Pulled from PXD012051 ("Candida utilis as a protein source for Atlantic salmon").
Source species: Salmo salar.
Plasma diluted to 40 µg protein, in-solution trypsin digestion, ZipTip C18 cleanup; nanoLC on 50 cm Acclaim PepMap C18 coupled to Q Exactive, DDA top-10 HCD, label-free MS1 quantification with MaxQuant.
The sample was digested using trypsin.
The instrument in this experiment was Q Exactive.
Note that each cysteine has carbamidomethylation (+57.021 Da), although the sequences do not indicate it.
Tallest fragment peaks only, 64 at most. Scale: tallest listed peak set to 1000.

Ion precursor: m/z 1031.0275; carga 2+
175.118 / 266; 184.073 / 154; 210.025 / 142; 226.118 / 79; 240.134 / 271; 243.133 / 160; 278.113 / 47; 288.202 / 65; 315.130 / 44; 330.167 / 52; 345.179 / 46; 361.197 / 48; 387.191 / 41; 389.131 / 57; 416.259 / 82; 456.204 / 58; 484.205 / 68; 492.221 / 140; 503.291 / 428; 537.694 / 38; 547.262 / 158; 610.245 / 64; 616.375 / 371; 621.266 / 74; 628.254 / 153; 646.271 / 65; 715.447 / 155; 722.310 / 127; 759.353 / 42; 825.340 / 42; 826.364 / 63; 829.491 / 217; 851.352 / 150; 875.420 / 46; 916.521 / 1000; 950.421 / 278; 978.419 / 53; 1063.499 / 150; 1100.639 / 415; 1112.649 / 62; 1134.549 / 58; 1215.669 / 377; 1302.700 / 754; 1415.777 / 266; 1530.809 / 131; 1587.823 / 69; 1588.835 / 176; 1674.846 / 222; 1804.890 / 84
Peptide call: GSIESGDLSDAISNVLSQIR (confidence 99%)
Modifications: none; Theoretical neutral mass: 2060.0386 Da; Matched intensity: 71%; Cleavages seen: 15 of 19; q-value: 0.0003; Protein's organism: Salmo salar; Measured neutral mass: 2060.040 Da; Order not shown by the fragments: G1-E4, A11-I12
Marked peaks:
y1	175.118
b3-H2O	240.134
int IE	243.133
y2	288.202
int SIE	330.167
b4	387.191
int ESGD	389.131
y3	416.259
b5-H2O	456.204
y4	503.291
y5	616.375
b7-H2O	628.254
b7	646.271
y6	715.447
b8	759.353
y7	829.491
y8	916.521
y10	1100.639
y11	1215.669
y12	1302.700
y13	1415.777
y14	1530.809
y15	1587.823
y16	1674.846